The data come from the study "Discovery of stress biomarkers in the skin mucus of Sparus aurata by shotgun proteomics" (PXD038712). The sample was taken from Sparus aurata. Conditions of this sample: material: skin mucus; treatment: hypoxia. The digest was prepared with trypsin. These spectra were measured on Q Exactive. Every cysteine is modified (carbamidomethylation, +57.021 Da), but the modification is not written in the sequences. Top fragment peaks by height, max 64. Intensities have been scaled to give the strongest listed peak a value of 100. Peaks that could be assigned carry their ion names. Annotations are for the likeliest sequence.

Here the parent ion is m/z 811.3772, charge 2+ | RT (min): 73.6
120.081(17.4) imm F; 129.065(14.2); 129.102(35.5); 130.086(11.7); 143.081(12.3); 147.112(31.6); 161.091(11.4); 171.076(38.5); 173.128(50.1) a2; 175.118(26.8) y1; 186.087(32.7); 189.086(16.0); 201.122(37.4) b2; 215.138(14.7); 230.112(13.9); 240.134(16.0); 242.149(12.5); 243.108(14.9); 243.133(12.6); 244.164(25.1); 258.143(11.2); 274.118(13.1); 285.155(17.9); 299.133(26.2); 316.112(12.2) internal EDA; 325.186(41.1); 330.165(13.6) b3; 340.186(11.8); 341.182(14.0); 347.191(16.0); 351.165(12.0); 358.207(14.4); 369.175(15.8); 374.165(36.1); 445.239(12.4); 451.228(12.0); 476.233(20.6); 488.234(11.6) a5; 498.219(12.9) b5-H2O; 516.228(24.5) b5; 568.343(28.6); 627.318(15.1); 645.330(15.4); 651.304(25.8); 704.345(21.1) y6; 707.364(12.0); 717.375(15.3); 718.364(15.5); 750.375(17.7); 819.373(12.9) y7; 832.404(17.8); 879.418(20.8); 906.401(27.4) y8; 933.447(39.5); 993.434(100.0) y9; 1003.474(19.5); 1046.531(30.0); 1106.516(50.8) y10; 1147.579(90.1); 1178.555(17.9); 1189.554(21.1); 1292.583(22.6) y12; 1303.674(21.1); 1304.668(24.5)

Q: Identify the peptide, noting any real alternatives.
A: SLEDAISSDTSGHFR [99%]
Probable co-eluting peptide: STQGVTLTDLQEAEK/2 at m/z 810.41, with y1 at 147.11, b2 at 189.09, y3 at 347.19, b4 at 374.17, y4 at 476.23, y6 at 717.38, y7 at 832.40, y8 at 933.45, y9 at 1046.53, y10 at 1147.58, y12 at 1303.67